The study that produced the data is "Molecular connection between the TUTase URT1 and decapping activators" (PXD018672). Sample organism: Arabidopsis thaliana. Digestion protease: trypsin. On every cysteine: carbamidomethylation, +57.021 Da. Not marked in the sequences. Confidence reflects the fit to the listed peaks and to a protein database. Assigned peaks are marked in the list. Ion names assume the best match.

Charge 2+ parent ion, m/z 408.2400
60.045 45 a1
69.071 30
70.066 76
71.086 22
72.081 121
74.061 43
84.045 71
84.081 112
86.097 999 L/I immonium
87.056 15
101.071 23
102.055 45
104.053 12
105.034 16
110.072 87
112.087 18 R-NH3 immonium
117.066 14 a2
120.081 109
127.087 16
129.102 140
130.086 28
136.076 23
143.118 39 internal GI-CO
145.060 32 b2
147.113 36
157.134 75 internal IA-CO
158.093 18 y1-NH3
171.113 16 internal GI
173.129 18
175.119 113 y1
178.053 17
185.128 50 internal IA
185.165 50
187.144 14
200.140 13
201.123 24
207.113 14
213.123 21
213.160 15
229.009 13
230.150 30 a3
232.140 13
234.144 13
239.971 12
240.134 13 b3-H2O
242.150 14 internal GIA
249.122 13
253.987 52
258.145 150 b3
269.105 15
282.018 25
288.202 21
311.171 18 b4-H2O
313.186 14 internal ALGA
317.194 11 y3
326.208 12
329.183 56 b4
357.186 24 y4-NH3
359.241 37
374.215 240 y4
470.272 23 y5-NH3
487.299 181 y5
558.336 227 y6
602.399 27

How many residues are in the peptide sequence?
The peptide is 9 residues long.

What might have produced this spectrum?
SGIALGAAR
Assignment confidence: confident

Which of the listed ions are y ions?
y1, y3, y4, y5 and y6.

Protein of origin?
Probable inactive receptor kinase RLK902 (RLK902, Q9LVI6), residues 466 to 474 (not unique: other genes encoding it, 1).

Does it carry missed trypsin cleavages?
Missed sites: 0.